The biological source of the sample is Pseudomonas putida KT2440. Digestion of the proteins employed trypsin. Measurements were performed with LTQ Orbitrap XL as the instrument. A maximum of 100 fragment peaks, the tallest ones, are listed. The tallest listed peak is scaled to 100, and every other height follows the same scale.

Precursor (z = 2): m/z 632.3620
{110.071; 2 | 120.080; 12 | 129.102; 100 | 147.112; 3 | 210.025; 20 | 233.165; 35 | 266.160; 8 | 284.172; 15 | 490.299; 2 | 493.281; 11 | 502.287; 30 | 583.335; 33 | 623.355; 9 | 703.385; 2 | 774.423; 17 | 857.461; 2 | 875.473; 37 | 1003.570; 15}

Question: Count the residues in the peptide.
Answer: Peptide length = 11 residues.

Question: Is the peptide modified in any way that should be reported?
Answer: Negative.

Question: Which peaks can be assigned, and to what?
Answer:
y1 +K: 147.112
y2 +H: 284.172
y6: 703.385
y7 +A: 774.423
y8 +T: 875.473
y9 +K: 1003.570
y9++: 502.287
b4: 490.299
y1-H2O: 129.102
y2-H2O: 266.160
y8-H2O: 857.461
y9-H2O++: 493.281
a2: 233.165
parent-H2O++: 623.355
immonium H: 110.071
immonium F: 120.080

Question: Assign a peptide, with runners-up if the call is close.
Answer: FLKTASGFKHK
Probability: 99%

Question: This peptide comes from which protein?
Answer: Large ribosomal subunit protein bL35 (rpmI, Q88K25), residues 14 to 24.

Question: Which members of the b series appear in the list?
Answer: b4.